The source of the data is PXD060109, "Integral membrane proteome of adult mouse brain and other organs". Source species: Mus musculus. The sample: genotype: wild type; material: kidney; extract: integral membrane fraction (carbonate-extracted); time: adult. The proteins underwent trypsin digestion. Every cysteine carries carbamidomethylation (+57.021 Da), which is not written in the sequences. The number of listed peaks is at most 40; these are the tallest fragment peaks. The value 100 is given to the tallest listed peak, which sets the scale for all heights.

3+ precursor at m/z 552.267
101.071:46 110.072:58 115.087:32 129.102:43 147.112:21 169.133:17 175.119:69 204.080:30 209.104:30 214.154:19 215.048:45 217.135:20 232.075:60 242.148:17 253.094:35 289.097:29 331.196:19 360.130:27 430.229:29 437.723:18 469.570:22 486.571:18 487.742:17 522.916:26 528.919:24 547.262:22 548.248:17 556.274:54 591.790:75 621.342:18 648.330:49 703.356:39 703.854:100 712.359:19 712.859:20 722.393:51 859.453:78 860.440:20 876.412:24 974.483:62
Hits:
#1 ACQIAHDHTD[Dehydrated]HVIR | 80%
Neutral mass: 1653.779 Da
Peak annotations:
* 101.07 = imm Q
* 110.07 = imm H
* 175.12 = y1
* 204.08 = a2
* 209.10 = internal AH
* 214.15 = internal QI-CO
* 232.08 = b2
* 242.15 = internal QI
* 253.09 = internal HD
* 289.10 = internal CQ
* 360.13 = b3
* 430.23 = y7(2+)
* 487.74 = y8(2+)
* 547.26 = y9-H2O(2+)
* 556.27 = y9(2+)
* 591.79 = y10(2+)
* 621.34 = y5
* 648.33 = y11(2+)
* 703.36 = y12-H2O(2+)
* 703.85 = y12-NH3(2+)
* 712.36 = y12(2+)
* 712.86 = y12(2+) iso1
* 722.39 = y6
* 859.45 = y7
* 974.48 = y8